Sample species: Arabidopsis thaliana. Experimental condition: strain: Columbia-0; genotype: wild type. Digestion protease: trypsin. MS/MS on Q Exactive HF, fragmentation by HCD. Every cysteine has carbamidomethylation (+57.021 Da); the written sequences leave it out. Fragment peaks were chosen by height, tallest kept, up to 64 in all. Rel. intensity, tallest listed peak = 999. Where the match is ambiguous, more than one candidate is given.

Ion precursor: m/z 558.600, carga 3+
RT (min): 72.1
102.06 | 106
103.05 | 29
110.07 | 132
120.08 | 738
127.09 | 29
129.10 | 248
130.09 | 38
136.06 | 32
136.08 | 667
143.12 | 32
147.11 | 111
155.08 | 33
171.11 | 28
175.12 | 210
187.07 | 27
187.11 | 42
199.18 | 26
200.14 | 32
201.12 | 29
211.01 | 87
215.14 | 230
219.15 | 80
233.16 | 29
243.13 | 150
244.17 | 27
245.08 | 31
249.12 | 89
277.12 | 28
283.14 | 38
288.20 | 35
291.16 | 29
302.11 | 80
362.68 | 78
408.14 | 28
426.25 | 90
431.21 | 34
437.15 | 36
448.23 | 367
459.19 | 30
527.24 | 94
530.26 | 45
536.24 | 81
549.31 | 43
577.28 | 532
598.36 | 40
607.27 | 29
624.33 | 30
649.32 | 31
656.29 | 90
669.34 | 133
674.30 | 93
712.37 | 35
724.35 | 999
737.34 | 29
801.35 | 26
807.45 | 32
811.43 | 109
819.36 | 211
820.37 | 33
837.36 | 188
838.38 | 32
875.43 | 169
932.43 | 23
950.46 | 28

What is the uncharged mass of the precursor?
1672.778 Da, which is the difference m/z − 1.00728 multiplied by 3.

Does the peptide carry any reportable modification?
None.

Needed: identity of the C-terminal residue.
It is arginine (R).

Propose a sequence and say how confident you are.
ETAKDEYIFECIR
Est. probability: 99%

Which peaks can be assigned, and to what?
[(724.35, "y5"), (120.08, "Imm-F"), (136.08, "Imm-Y"), (577.28, "y4"), (448.23, "y3"), (819.36, "b7-H2O"), (175.12, "y1"), (837.36, "b7"), (102.06, "a1"), (527.24, "b5-H2O"), (674.30, "b6"), (656.29, "b6-H2O"), (249.12, "int(FE-CO)"), (536.24, "int(KDEY)"), (362.68, "y5²⁺"), (437.15, "int(FEC)"), (288.20, "y2"), (431.21, "y3-NH3"), (200.14, "int(AK)"), (245.08, "int(DE)"), (408.14, "int(DEY)"), (950.46, "b8"), (277.12, "int(FE)"), (932.43, "b8-H2O")]

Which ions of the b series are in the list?
b6, b7 and b8.

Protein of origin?
F22C12.1 (Q9SH73), residues 2064 to 2076; number of other genes with the same peptide: 4.

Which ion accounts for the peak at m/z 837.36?
The ion observed at m/z 837.36 is b7. It represents the first 7 residues (ETAKDEY), charge 1+.

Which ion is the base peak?
That's y5 at m/z 724.35, in other words the last 5 residues (FECIR), charge 1+.